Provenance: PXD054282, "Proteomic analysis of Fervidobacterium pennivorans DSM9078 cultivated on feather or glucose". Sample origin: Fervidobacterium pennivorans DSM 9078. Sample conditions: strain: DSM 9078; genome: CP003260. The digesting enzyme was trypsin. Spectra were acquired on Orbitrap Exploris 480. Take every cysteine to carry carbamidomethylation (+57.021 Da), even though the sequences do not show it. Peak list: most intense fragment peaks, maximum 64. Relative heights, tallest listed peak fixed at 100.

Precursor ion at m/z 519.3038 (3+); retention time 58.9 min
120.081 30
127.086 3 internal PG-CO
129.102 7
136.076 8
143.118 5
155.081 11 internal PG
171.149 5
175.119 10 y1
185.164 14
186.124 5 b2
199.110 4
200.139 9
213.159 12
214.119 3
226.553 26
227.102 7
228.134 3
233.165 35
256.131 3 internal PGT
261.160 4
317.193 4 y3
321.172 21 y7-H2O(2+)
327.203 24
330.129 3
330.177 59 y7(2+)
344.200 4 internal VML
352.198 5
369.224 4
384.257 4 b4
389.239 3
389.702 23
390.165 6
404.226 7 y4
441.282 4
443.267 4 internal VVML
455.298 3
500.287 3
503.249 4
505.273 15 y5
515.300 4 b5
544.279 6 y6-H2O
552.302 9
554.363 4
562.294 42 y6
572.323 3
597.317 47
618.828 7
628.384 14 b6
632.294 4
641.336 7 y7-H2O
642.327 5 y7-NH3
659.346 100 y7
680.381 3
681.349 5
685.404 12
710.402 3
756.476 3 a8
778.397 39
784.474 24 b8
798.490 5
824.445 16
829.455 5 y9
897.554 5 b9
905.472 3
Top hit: GKVVMLVGIPGTSAAR - 99%
Mods: none; Chemical formula: C68H122N20O19S; Calculated mass: 1554.8916 Da; Precursor error: -1.3 ppm; Matched intensity: 47%; Bond coverage: 12 of 15; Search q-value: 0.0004; Order not fixed by the main ion series: G1-K2
Probable co-eluting peptide: IVNIPMPPR (2+), giving b2 213.159, b3 327.203, y3 369.224, y5 597.317, y6 710.402, y7 824.445